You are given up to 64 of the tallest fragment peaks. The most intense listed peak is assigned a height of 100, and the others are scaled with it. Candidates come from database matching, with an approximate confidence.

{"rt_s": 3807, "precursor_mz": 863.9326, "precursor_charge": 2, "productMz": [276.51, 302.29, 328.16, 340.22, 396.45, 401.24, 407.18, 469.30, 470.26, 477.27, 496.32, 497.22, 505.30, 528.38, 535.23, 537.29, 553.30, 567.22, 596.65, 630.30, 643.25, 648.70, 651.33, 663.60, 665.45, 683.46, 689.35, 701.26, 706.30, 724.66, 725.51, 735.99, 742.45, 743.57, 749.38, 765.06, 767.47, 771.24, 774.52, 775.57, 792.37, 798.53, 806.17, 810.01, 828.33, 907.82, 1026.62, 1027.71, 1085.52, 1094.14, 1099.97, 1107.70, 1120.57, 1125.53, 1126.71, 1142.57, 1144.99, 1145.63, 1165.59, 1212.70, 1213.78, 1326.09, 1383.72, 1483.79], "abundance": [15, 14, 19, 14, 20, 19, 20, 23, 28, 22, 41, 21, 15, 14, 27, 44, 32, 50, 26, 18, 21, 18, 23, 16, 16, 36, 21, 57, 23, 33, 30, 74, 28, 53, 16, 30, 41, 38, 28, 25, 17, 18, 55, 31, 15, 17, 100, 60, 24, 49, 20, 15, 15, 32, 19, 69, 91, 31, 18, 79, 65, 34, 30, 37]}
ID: NETGLSVTASSLFTSGR (confidence 0.90)
Mods: none; Share of listed intensity explained: 36%; Bonds covered: 7 of 16; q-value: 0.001
Assignments: y5 (567.22); y7 +SL (767.47); y10 +TAS (1026.62); y11 +V (1125.53); y12 +S (1212.70); y13 2+ +L (663.60); y15 +TG (1483.79); y15 2+ (742.45); b7 (701.26); y7-H2O (749.38); y11-H2O (1107.70); b3-NH3 (328.16); b7-H2O (683.46); b12-H2O (1142.57); y10 13C (1027.71); y11 13C (1126.71); y12 13C (1213.78)

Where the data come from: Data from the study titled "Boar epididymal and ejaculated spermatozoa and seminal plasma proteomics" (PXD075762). Sample: Sus scrofa domesticus. Sample conditions: strain: Pietrain; material: epididymal spermatozoa; health: mature fertile; fraction: gel band 20; extract: SDS extraction, SDS-PAGE in-gel tryptic digest. Protein cleavage by trypsin. Recorded with CID fragmentation (instrument: LTQ Orbitrap Velos). Fragments were measured at unit resolution, so match them within 0.5 m/z.